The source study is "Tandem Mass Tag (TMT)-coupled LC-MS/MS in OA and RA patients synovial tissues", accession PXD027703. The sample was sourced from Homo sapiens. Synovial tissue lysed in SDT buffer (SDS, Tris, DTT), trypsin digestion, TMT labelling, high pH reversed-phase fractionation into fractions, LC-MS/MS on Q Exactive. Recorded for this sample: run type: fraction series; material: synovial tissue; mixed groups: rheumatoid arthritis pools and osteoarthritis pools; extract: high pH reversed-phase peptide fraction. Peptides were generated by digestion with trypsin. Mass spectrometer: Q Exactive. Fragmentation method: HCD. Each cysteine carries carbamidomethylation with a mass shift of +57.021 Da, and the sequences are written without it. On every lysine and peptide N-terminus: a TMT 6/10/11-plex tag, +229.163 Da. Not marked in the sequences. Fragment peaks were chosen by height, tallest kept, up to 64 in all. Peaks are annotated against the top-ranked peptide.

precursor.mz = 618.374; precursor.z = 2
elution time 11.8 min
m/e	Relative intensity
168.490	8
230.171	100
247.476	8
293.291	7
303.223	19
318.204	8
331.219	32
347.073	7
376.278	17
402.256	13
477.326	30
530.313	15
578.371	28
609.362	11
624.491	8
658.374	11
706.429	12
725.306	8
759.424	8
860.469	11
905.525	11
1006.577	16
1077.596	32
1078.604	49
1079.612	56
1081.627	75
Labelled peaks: {"230.17": "whole tag", "303.22": "a1", "331.22": "b1", "376.28": "y1", "402.26": "b2", "477.33": "y2", "530.31": "b3", "578.37": "y3", "609.36": "p-H2O++", "658.37": "b4", "706.43": "y4", "759.42": "b5", "860.47": "b6", "905.53": "y6"}
Proposed sequence: TAQQTTK
Posterior probability: 0.99
Mods: only the fixed ones
Chemical formula: C47[13C]8H96N12[15N]2O17
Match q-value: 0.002
Protein's organism: Homo sapiens
Measured neutral mass: 1234.733 Da